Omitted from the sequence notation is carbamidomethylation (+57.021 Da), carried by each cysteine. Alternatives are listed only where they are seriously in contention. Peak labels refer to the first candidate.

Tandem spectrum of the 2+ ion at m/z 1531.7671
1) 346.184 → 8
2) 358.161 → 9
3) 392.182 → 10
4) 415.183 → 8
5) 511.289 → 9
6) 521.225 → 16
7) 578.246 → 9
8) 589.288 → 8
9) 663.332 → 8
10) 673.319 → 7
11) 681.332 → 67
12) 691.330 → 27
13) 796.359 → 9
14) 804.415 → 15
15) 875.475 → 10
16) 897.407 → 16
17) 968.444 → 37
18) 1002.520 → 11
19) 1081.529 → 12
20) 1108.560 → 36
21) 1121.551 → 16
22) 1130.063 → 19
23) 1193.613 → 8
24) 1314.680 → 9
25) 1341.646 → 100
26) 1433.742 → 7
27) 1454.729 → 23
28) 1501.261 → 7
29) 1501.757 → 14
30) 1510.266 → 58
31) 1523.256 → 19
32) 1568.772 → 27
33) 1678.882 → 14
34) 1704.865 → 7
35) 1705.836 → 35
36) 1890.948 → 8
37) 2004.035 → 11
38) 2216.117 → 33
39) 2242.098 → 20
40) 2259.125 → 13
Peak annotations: none
Proposed peptide: unassigned
Measured neutral mass: 3061.520 Da

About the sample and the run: Sample: Methanococcus maripaludis. Experimental condition: strain: JJ (DSM 2067); genome: CP026606; material: cells; medium: McSe medium. Proteins were cut into peptides with trypsin. Spectra were acquired by HCD fragmentation; the instrument was Q Exactive.